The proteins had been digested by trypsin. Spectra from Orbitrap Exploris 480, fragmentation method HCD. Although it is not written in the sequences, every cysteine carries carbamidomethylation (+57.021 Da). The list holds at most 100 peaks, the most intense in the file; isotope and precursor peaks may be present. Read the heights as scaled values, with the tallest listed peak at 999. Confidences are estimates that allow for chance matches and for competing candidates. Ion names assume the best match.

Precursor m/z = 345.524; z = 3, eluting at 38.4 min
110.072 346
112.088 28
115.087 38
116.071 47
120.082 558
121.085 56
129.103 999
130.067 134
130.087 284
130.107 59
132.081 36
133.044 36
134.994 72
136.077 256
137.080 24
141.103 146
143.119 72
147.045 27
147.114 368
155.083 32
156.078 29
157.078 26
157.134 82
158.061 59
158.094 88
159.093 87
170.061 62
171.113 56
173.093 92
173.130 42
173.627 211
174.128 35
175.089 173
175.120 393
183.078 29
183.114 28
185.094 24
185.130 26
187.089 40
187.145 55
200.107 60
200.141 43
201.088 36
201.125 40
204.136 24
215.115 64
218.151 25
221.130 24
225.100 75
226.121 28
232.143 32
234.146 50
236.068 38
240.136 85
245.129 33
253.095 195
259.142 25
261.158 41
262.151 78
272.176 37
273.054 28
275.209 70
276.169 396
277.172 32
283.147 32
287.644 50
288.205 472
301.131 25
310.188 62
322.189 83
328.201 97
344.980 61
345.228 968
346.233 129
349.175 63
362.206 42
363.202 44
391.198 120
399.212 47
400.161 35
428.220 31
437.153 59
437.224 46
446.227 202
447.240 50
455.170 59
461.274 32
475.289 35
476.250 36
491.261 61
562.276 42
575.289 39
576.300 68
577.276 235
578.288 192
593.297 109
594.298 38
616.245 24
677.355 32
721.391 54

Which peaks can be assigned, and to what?
147.114 [y1] | 349.175 [y3] | 175.089 [y3++] | 446.227 [y4] | 593.297 [y5] | 721.391 [y6] | 185.130 [b2] | 129.103 [y1-H2O] | 130.087 [y1-NH3] | 428.220 [y4-H2O] | 575.289 [y5-H2O] | 157.134 [a2] | 476.250 [internal-AEKF] | 120.082 [imm F] | 121.085 [imm F iso1] | 130.107 [y1-H2O iso1] | 594.298 [y5 iso1]

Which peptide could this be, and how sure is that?
LAEKFPSDK
Reliability: 98%

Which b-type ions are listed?
b2.

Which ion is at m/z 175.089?
m/z 175.089 represents y3++, namely the last 3 residues (SDK), charge 2+.